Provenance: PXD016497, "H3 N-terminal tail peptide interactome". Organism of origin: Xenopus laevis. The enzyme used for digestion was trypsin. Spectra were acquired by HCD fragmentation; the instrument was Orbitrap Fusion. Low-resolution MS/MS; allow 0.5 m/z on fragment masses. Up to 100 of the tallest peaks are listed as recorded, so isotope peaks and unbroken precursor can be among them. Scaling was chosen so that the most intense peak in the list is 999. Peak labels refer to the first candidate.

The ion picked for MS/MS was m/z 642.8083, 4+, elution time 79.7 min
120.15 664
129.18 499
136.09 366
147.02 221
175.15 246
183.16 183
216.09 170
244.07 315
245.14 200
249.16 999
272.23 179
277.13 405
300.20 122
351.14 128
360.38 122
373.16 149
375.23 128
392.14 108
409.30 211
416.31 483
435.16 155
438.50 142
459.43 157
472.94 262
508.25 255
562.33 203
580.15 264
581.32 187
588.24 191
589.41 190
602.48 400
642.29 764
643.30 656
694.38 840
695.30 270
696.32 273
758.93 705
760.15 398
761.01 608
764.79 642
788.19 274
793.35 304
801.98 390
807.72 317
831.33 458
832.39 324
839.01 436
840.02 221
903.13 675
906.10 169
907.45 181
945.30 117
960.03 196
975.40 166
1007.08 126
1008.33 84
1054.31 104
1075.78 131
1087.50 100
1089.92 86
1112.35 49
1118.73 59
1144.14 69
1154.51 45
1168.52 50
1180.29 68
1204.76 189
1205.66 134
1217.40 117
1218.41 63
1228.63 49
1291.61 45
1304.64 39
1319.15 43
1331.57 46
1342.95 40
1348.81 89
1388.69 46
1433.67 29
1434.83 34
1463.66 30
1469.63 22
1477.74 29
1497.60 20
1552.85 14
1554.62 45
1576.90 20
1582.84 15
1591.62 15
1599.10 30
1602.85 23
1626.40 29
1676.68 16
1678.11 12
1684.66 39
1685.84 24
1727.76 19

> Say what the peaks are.
249.16 a2, 694.38 y6, 903.13 y15++, 120.15 immonium F, 764.79 y19+++, 416.31 y7++, 831.33 y7, 839.01 y14++, 277.13 b2, 602.48 y15+++ or y10++, 807.72 y20+++, 695.30 y6 isotope, 472.94 y8++, 508.25 y4, 175.15 y1, 409.30 y3, 1204.76 y10, 1205.66 y10 isotope, 1075.78 y9, 392.14 y3-NH3, 1676.68 y14

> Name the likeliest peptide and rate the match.
FEENMIKDEDIEMLHSVVSFR - 99%

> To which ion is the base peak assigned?
The signal at m/z 249.16 is annotated a2: the first 2 residues (FE), charge 1+, minus CO.

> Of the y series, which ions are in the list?
y1, y3, y4, y6, y7, y8, y9, y10, y14, y15, y19 and y20.

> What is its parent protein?
Sulfotransferase (MGC85017, Q5EAW0), residues 4 to 24.

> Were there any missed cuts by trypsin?
After K7; 1 in total.